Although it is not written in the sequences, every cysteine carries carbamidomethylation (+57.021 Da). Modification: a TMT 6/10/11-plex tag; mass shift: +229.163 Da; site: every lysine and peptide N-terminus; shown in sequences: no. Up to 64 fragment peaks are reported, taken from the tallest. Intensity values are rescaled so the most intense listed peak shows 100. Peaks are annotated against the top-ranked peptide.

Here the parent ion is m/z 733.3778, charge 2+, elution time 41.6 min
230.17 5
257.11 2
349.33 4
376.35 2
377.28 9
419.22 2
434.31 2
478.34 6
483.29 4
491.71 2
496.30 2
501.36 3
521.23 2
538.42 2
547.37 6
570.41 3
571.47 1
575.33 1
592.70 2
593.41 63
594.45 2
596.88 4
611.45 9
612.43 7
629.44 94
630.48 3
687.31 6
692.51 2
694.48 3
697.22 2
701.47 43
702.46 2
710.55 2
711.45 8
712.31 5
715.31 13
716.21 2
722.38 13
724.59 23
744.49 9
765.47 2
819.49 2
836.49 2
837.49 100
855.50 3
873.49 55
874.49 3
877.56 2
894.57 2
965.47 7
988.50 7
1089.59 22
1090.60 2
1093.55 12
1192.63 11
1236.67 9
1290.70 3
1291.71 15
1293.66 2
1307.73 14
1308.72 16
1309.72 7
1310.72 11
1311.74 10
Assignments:
501.36	y4
629.44	y5 +Q
744.49	y6 +D
873.49	y7 +E
988.50	y8 +D
1089.59	y9 +T
377.28	b1 +F
478.34	b2 +T
593.41	b3 +D
722.38	b4 +E
837.49	b5 +D
965.47	b6 +Q
1093.55	b7 +Q
1192.63	b8 +V
1291.71	b9 +V
483.29	y4-H2O
611.45	y5-H2O
855.50	y7-H2O
575.33	b3-H2O
819.49	b5-H2O
349.33	a1
694.48	a4
724.59	prec-H2O++
594.45	b3 13C
630.48	y5 13C
874.49	y7 13C
1090.60	y9 13C
Proposed peptide: FTDEDQQVVR
ID confidence: 0.99
Modifications: only the fixed ones; Calculated monoisotopic mass: 1464.7412 Da; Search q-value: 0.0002; Protein match: GTPase IMAP family member 6 (GIMAP6, Q6P9H5); Species: Homo sapiens; Precursor neutral mass: 1464.741 Da; Residues whose order the peaks leave open: none

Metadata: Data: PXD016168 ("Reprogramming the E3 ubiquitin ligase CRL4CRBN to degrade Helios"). Taxonomy: Homo sapiens. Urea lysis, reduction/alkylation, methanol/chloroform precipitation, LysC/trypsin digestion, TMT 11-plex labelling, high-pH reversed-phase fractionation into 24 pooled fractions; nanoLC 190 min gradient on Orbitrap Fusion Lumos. Sample conditions: run type: fraction series; strain: Jurkat; material: cells; health: T-cell acute lymphoblastic leukemia cell line; time: 4 hours; tmt channels: vehicle (DMSO) x3, ALV1 1 µM, ALV2 1 µM; fraction: 16. Proteins were digested with trypsin. Setup: Orbitrap Fusion Lumos, CID. MS2 resolution: low (0.5 m/z tolerance).